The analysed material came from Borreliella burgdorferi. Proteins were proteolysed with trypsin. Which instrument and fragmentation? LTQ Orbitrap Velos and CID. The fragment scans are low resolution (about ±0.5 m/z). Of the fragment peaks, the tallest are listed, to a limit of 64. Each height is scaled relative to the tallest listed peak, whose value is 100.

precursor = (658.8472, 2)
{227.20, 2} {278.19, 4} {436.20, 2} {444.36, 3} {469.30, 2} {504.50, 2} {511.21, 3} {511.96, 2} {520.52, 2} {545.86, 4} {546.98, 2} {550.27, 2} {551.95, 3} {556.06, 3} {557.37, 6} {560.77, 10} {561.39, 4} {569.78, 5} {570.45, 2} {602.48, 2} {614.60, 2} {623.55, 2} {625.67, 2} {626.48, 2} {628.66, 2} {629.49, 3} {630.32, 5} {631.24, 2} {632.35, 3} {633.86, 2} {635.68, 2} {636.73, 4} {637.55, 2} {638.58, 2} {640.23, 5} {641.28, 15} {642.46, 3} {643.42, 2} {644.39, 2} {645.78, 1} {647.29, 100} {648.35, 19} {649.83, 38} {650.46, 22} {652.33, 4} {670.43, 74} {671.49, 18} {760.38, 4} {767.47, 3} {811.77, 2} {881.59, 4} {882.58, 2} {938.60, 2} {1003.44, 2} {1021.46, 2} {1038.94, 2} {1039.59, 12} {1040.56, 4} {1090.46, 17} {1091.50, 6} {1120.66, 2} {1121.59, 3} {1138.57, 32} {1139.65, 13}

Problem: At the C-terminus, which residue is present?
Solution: Cysteine, C.

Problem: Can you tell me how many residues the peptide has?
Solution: Residues: 12.

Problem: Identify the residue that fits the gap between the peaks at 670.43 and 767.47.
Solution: They sit 97.04 apart, and that matches proline (P) (residue mass 97.05).

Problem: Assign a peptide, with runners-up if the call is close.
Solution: ILSKDIPNGTVC[Carbamidomethyl]
Match confidence: firm
Next best: nothing close

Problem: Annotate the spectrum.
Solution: 227.20: b2+, 278.19: y2+, 436.20: y4+, 545.86: y10++, 550.27: y5+, 557.37: b5+, 602.48: y11++, 630.32: y6-NH3+, 631.24: y6-NH3+ isotope, 647.29: y6+, 648.35: y6+ isotope, 649.83: p-H2O++, 652.33: b6-H2O+, 670.43: b6+, 671.49: b6+ isotope, 760.38: y7+, 767.47: b7+, 881.59: b8+, 882.58: b8+ isotope, 938.60: b9+, 1003.44: y9+, 1039.59: b10+, 1040.56: b10+ isotope, 1090.46: y10+, 1091.50: y10+ isotope, 1120.66: b11-H2O+, 1121.59: b11-NH3+, 1138.57: b11+, 1139.65: b11+ isotope

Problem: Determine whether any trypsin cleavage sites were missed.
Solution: 1, located after K4.

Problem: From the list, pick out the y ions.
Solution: y2, y4, y5, y6, y7, y9, y10 and y11.

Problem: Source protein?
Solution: Methionine--tRNA ligase (metG, Q44951), residues 723 to 734.

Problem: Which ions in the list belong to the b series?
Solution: b2, b5, b6, b7, b8, b9, b10 and b11.